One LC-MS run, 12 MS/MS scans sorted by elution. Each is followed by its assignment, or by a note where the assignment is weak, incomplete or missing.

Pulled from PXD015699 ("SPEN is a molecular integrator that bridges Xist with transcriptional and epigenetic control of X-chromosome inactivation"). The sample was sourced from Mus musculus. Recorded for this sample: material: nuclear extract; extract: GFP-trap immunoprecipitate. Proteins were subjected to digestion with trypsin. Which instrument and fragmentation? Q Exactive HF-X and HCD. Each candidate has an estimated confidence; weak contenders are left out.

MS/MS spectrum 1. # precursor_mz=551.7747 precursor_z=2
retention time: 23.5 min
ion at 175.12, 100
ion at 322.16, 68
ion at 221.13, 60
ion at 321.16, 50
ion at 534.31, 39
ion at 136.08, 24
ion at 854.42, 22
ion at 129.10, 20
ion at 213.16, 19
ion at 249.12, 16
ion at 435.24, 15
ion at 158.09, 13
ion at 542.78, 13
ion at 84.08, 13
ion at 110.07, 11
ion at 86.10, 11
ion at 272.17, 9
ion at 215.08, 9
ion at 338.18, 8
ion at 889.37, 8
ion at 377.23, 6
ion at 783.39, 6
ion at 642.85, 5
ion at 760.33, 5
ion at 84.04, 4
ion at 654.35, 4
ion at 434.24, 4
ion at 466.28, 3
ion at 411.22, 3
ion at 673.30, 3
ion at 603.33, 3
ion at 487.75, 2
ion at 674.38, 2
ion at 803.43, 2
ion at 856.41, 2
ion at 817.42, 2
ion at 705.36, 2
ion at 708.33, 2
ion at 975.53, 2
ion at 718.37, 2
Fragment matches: a2+ (221.13) | imm(Y) (136.08) | y7+ (854.42) | y1-H2O+ (129.10) | b2+ (249.12) | imm(K-NH3) (84.08) | y6+ (783.39) | imm(E-H2O) (84.04) | y5+ (654.35) | y3+ (411.22)
Candidates:
- TFAEDKTYK: 0.70
- anything else: 0.30

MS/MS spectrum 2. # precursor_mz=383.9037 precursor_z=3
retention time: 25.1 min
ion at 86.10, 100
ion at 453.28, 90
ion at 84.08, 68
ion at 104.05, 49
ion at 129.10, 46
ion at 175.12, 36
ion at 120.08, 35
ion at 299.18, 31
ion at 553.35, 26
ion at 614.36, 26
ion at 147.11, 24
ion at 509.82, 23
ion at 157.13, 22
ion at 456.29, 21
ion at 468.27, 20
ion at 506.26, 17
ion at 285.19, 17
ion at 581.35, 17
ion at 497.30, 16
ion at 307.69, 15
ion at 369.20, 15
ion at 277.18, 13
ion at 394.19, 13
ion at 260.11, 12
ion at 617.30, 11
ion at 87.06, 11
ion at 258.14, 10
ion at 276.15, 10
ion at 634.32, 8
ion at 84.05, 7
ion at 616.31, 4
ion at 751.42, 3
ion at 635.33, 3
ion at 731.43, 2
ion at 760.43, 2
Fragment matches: imm(L/I) (86.10) | y8-NH3++ (453.28) | y1+ (175.12) | b6++ (299.18) | y5+ (553.35) | y9-NH3++ (509.82) | y4+ (456.29) | y5++ (277.18) | a2+ (87.06)
Candidates:
- GGLGRRPPLAR: 0.50
- anything else: 0.50

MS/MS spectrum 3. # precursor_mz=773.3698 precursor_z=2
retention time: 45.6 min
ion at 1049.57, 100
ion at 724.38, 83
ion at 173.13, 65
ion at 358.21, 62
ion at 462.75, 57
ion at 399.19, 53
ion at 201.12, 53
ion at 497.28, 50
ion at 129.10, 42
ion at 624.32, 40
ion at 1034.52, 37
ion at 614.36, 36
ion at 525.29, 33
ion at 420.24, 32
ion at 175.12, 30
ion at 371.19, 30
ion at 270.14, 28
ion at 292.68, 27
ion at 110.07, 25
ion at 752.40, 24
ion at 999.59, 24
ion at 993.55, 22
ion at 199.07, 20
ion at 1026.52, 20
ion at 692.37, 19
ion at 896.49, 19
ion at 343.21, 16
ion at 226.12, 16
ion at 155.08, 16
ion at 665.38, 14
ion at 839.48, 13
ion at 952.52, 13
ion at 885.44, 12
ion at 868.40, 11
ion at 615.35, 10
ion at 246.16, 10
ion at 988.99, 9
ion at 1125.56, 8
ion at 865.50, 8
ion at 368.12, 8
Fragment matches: no assignments
Candidates: no confident match

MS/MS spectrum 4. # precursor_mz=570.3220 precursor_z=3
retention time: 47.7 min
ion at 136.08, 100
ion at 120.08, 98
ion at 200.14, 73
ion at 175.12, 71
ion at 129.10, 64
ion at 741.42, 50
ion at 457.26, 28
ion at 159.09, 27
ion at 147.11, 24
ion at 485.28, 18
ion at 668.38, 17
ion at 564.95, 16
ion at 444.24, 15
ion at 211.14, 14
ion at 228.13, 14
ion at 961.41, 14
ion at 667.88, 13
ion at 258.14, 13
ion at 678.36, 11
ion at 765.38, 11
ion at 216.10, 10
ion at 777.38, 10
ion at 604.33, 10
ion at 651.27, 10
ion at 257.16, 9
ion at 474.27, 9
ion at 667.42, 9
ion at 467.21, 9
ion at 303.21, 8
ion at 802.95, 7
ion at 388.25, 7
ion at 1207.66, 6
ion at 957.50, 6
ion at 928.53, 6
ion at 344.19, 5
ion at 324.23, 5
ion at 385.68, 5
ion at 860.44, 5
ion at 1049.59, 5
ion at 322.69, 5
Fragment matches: imm(F) (120.08) | a2+ (200.14) | y1-H2O+ (129.10) | y12++ (741.42) | y1+ (147.11) | b2+ (228.13) | y11++ (667.88) | y2-NH3+ (258.14) | y2-H2O+ (257.16) | y3+ (388.25) | internal PLL (324.23) | y9+ (1049.59)
Candidates:
- NLFERPLLNSHLQK: 0.90
Modifications: none
Formula: C77H125N23O21
Cleavages seen: 5 of 13
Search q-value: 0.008
Protein: RecQ-like DNA helicase BLM (Blm, O88700)

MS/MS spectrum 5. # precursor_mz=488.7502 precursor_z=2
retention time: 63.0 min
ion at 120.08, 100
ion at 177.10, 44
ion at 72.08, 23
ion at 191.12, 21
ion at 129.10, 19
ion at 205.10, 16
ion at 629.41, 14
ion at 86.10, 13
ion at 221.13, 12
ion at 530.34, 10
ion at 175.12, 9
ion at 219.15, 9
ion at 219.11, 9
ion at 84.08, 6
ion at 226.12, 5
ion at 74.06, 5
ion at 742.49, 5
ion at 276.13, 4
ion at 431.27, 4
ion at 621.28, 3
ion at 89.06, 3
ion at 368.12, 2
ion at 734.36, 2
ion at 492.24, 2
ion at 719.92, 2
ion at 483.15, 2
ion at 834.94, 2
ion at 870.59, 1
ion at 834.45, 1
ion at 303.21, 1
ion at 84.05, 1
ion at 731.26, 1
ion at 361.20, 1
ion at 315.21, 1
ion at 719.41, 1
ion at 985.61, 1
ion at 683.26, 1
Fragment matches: imm(L/I) (86.10) | y1+ (175.12) | y4+ (621.28) | y5+ (734.36) | y3+ (492.24) | imm(E-H2O) (84.05) | y2+ (361.20)
Candidates:
- ELIEMWR: 0.90
Modifications: none
Formula: C44H69N11O12S
Cleavages seen: 5 of 6
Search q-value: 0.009
Protein: tRNA methyltransferase 10 homolog C (Trmt10c, Q3UFY8)

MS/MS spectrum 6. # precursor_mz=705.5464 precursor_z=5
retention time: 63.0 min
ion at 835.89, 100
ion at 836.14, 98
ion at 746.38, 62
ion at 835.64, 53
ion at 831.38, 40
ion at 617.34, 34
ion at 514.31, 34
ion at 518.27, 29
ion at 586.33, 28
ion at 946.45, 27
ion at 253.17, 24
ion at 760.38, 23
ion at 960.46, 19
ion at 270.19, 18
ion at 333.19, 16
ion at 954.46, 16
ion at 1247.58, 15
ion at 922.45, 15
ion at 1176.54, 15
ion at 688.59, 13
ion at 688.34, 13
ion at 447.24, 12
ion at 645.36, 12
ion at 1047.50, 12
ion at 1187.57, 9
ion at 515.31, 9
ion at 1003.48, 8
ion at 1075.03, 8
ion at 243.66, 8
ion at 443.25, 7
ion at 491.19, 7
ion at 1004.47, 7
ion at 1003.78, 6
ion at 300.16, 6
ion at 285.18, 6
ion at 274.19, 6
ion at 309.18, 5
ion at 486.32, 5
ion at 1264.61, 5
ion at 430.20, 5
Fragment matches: y6+ (746.38) | y5+ (617.34) | b4+ (514.31) | y4+ (518.27) | b8+ (946.45) | b2-NH3+ (253.17) | b6+ (760.38) | y26+++ (960.46) | b2+ (270.19) | y2+ (333.19) | b11+ (1247.58) | b10+ (1176.54) | b12++ (688.34) | y3+ (447.24) | b5+ (645.36) | b9+ (1047.50) | y19++ (1075.03) | internal PFMD (491.19) | internal AID (300.16) | a4+ (486.32) | y3-NH3+ (430.20)
Candidates:
- LRPFMDGETEAKELP(+15.99)CVRAIDSCSLEVANWK: 0.90
Modifications: oxidation on P15
Formula: C152H243N41O49S3
Cleavages seen: 14 of 30
Protein: Kinesin-like protein KIF22 (Kif22, Q3V300)

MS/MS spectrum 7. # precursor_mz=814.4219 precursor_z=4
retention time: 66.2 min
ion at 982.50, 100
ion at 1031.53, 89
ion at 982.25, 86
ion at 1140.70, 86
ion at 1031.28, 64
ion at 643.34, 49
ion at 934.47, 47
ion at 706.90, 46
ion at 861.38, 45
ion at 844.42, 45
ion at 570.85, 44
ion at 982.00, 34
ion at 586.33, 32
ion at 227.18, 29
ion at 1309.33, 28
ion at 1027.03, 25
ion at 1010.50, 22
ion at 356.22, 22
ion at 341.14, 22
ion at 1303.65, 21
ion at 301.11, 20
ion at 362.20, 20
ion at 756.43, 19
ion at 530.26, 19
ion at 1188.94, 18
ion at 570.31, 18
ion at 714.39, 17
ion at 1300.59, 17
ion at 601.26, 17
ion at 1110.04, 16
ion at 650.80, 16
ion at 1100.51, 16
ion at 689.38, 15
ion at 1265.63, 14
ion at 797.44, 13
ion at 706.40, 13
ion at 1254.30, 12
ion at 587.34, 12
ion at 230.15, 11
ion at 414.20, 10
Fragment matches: no assignments
Candidates: not identified

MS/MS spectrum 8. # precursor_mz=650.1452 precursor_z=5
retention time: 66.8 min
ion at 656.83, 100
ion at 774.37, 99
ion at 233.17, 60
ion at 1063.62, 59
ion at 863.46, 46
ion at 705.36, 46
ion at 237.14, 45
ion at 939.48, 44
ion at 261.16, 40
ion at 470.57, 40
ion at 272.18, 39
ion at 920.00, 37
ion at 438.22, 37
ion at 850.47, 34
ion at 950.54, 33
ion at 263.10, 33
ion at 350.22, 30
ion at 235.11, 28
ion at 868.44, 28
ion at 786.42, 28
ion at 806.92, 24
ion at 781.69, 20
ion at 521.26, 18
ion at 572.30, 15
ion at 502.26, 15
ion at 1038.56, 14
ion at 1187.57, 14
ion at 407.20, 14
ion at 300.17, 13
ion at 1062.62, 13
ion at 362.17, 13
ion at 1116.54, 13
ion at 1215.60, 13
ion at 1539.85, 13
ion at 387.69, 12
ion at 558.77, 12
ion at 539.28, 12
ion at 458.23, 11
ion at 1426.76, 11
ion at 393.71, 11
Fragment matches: no assignments
Candidates: no confident match

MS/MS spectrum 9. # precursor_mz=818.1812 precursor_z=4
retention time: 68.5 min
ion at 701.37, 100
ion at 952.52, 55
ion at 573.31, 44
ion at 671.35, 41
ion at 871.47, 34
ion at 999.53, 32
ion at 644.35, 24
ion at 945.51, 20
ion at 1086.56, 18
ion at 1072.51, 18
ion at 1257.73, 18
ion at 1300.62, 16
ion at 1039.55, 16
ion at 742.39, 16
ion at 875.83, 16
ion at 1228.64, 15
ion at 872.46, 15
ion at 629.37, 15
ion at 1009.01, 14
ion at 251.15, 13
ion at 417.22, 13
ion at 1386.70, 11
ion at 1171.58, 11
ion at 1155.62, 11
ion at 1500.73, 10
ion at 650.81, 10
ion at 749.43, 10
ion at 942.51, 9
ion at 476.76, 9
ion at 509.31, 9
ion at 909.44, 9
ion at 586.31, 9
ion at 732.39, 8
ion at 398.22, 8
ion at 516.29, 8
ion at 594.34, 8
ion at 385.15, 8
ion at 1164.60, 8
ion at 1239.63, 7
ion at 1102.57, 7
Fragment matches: y7+ (701.37) | y5+ (573.31) | y9+ (871.47) | y11+ (999.53) | y6+ (644.35) | b23++ (1086.56) | b12+ (1257.73) | b27++ (1228.64) | b12++ (629.37) | y3+ (417.22) | y13+ (1155.62) | b6+ (749.43) | y10+ (942.51) | internal PGGLLA (509.31) | b6-NH3+ (732.39) | y4+ (516.29) | b25++ (1164.60)
Candidates:
- KDKYTLPGGLLAPGGNSMASGVGVGAGLGAGVNQR: 0.90
Modifications: none
Formula: C140H233N43O45S
Cleavages seen: 13 of 34
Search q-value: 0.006
Protein: SRY (sex determining region Y)-box 2 (Sox2, Q60I23)
Likely also present: ADGPRPSLDYVELSPLAPSSPQR/3 at m/z 818.09, with y6+ (671.35) | y7+ (742.39) | b9+ (909.44) | y9+ (952.52) | y10+ (1039.55) | b10+ (1072.51) | b11+ (1171.58) | b12+ (1300.62) | b14+ (1500.73)

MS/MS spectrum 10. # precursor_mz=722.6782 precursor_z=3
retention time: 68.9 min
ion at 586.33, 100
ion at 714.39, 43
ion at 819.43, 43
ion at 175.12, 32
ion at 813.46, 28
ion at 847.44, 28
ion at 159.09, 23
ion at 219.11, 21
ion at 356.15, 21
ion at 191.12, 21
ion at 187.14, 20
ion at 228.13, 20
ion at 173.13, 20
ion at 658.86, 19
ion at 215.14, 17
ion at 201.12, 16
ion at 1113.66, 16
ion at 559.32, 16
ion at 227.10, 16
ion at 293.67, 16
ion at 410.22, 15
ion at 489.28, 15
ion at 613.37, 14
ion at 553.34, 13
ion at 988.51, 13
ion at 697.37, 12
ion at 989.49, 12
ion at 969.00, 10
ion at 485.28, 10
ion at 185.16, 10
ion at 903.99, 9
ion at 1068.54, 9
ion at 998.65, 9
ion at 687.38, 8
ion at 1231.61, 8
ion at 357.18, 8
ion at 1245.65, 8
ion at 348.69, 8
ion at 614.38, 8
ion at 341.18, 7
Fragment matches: no assignments
Candidates: none found

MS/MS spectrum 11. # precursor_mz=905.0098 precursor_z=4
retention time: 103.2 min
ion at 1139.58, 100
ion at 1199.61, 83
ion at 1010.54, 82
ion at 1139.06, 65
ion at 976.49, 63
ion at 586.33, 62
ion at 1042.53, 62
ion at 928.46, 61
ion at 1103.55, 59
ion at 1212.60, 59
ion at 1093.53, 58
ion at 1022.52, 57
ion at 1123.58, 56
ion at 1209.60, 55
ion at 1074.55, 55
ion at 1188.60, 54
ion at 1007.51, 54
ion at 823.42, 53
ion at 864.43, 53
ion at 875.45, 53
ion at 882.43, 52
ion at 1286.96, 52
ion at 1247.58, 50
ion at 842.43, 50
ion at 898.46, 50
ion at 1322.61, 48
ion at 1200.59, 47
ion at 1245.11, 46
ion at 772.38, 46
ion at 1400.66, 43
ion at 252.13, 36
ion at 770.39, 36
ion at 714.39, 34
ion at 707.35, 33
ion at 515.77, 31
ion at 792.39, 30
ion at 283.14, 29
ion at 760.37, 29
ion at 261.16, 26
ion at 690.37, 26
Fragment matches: no assignments
Candidates: not identified

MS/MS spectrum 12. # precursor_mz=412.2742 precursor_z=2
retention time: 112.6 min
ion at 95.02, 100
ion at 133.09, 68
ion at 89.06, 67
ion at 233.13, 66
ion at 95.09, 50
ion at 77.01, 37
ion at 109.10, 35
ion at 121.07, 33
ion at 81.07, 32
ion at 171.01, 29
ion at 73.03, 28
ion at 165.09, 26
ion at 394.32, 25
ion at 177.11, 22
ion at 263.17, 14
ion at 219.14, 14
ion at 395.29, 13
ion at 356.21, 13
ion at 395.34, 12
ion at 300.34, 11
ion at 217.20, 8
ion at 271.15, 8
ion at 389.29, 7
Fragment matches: no assignments
Candidates: none found